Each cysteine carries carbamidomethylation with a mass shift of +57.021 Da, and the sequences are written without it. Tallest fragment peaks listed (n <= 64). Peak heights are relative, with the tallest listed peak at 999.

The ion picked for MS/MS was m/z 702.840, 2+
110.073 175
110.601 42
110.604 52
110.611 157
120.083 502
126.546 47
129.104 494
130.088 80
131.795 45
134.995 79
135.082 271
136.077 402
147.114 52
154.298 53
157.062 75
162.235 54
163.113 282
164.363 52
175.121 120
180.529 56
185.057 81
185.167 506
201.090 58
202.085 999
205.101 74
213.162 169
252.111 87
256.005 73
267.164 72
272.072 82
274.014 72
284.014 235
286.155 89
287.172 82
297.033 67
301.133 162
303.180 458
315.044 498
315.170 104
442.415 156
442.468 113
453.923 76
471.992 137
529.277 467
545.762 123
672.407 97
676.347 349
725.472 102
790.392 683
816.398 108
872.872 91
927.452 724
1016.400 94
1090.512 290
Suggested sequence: SNIYHNFPEQR
Confidence: firm
Alternative assignments: nothing close
Elemental formula: C62H89N19O19; Share of listed intensity explained: 55%; Bonds covered: 8 of 10; From protein: RNA helicase aquarius (AQR, O60306); Residues: 838-848; Precursor neutral mass: 1403.665 Da; Stretches of unproven order: S1-N2, P8-E9
Interpreted peaks: 110.073 [imm H], 120.083 [imm F], 136.077 [imm Y], 175.121 [y1], 185.057 [b2-NH3], 202.085 [b2], 252.111 [int. HN], 286.155 [y2-NH3], 287.172 [a3], 301.133 [int. YH], 303.180 [y2], 315.170 [b3], 529.277 [y4], 545.762 [y8++], 676.347 [y5], 790.392 [y6], 927.452 [y7], 1090.512 [y8]

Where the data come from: The analysed material came from Homo sapiens. MS/MS fragmentation: HCD.